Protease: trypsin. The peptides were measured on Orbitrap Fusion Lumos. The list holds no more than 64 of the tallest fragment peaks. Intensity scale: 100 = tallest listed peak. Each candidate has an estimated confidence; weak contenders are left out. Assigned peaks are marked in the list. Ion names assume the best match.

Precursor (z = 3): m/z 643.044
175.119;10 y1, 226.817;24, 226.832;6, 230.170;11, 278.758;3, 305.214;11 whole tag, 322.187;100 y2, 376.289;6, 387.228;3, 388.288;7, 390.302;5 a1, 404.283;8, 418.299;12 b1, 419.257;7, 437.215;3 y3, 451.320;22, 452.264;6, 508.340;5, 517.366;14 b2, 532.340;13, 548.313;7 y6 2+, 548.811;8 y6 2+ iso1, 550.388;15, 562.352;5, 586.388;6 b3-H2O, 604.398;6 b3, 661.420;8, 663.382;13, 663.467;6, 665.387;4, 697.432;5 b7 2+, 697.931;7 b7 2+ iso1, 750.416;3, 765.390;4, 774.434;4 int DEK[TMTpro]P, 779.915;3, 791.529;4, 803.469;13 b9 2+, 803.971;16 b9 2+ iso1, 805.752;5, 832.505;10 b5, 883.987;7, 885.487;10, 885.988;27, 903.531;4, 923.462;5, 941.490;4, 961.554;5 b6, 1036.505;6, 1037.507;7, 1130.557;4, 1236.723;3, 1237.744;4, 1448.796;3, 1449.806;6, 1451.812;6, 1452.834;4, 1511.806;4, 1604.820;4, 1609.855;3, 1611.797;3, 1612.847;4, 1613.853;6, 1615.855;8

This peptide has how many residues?
11 residues in total.

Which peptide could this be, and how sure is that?
[TMTpro]-LVSIDEK[TMTpro]PN[Deamidated]FR [99%]

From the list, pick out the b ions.
b1, b2, b3, b5, b6, b7 and b9.

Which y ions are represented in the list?
y1, y2, y3 and y6.

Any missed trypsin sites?
Zero missed sites.

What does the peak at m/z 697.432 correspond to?
The ion at m/z 697.432 is b7 2+, corresponding to the first 7 residues (LVSIDEK), charge 2+.